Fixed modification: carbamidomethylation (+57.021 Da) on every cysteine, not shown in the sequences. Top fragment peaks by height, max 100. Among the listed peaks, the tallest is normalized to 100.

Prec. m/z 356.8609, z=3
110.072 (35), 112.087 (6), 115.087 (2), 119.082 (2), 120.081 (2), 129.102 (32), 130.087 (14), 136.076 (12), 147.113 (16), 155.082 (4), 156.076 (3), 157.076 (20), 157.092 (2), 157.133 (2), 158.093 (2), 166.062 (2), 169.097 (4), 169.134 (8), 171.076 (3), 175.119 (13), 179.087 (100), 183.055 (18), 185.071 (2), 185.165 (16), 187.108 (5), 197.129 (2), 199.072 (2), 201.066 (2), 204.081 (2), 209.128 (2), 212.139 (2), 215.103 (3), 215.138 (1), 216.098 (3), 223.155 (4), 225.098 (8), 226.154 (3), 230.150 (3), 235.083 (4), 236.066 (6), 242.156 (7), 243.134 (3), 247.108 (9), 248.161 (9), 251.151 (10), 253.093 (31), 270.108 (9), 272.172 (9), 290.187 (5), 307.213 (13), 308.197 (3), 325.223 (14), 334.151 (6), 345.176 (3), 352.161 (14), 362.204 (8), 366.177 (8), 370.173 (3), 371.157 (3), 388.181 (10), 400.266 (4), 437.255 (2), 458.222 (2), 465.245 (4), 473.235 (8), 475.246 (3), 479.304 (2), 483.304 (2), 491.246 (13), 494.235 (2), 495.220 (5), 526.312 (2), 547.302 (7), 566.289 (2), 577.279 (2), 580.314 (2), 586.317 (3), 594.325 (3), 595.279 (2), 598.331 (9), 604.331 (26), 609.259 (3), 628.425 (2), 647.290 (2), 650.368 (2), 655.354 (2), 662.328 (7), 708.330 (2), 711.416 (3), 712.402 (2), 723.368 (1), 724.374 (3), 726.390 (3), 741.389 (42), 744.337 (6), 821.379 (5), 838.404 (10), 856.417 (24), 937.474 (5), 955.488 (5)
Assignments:
- y1, 147.113
- y2, 248.161
- y3, 362.204
- y4, 491.246
- y5, 604.331
- y6, 741.389
- y7, 856.417
- y8, 955.488
- b4, 465.245
- y1-H2O, 129.102
- y1-NH3, 130.087
- y2-H2O, 230.150
- y3-NH3, 345.176
- y4-H2O, 473.235
- y5-H2O, 586.317
- y7-H2O, 838.404
- y8-H2O, 937.474
- a2, 185.165
- int. VDH, 352.161
- int. DHL, 366.177
- int. LENT, 458.222
- int. HLEN, 494.235
- int. DHLE, 495.220
- imm. H, 110.072
Leading candidate: LVDHLENTK, confident
Chemical formula: C46H77N13O16 | Calculated monoisotopic mass: 1067.5611 Da | Mass error: -0.2 ppm | Intensity explained: 39% | Bonds covered: 8 of 8 | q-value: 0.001

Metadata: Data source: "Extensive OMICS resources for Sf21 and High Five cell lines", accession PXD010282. Organisms in this study: Spodoptera frugiperda and Trichoplusia ni. Recorded for this sample: strain: Sf21; material: cells; extract: tryptic peptides, high pH reversed-phase prefractionated; method: MaxQuant Andromeda peak list, HCD FTMS. The proteins underwent trypsin digestion. Processing: isotope clusters collapsed and converted to charge 1; other peaks left as measured.